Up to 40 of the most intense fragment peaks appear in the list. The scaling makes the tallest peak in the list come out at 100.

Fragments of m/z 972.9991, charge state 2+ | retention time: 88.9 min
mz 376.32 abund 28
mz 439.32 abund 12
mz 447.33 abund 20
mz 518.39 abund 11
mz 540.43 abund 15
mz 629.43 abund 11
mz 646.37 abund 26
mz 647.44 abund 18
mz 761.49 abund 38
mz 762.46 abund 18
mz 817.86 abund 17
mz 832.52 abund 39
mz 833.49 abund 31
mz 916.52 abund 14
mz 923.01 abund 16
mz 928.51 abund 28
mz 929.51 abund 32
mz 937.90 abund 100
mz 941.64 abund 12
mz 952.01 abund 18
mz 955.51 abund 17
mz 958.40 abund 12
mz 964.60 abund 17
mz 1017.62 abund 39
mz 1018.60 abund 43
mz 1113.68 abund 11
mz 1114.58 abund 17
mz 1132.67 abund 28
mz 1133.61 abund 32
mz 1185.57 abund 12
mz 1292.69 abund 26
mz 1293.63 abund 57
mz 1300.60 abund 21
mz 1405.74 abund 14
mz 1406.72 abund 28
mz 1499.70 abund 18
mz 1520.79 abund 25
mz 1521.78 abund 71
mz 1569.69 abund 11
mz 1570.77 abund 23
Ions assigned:
m/z 376.32: y1
m/z 447.33: y2
m/z 518.39: y3
m/z 646.37: y4
m/z 761.49: y5
m/z 832.52: y6
m/z 1017.62: y8
m/z 1132.67: y9
m/z 1292.69: y10
m/z 1405.74: y11
m/z 1520.79: y12
m/z 540.43: b5
m/z 928.51: b8
m/z 1113.68: b10
m/z 1569.69: b15
m/z 629.43: y4-NH3
m/z 1114.58: y9-H2O
m/z 762.46: y5 isotope
Top hit: TPLIDLC(+57.02)DGQADQAAK(+229.16) [confident]
Precursor error: +0.6 ppm
Cleavages seen: 11 of 15
Residues the ladder does not order: T1-I4, G9-Q10

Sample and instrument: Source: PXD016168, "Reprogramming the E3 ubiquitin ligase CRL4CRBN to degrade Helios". Biological source: Homo sapiens. Sample conditions: run type: fraction series; strain: Jurkat; material: cells; health: T-cell acute lymphoblastic leukemia cell line; time: 4 hours; tmt channels: vehicle (DMSO) x3, ALV1 1 µM, ALV2 1 µM; fraction: 22. Digestion protease: trypsin. How were the spectra acquired? On Orbitrap Fusion Lumos, using CID. Fragment masses are of low resolution, good to about 0.5 m/z.